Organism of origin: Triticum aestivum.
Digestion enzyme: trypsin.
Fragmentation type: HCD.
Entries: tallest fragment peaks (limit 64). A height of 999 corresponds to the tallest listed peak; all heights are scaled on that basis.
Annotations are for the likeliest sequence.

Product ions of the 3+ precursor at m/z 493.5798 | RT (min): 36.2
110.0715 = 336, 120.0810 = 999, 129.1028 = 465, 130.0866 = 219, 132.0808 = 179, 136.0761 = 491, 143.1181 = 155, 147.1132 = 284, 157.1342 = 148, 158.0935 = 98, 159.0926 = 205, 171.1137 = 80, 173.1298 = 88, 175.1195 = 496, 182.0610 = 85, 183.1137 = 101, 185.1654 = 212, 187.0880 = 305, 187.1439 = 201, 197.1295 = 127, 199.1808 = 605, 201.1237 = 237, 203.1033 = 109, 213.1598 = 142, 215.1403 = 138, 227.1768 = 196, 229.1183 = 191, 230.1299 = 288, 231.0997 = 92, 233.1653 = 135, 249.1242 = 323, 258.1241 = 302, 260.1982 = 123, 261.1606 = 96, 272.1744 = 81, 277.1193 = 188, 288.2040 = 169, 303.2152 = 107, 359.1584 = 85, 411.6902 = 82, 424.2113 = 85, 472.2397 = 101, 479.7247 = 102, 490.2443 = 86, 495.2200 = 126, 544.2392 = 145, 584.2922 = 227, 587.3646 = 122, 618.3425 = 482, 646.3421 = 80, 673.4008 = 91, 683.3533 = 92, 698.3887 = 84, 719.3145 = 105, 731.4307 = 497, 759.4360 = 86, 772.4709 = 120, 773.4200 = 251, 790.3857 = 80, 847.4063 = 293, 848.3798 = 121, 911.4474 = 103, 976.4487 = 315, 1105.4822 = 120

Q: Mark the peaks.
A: y1 +K (147.1132), y2 +R (303.2152), y4 +WE (618.3425), y6 +GD (790.3857), y7 +G (847.4063), y7++ (424.2113), y8 +E (976.4487), y9 +E (1105.4822), b2 +IL (227.1768), y1-H2O (129.1028), y1-NH3 (130.0866), y8-H2O++ (479.7247), y9-H2O++ (544.2392), a2 (199.1808), immonium F (120.0810), immonium W (159.0926)

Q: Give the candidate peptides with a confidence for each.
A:
1. ILFEEGGDWERK (prob. 99%)

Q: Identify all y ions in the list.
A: y1, y2, y4, y6, y7, y8 and y9.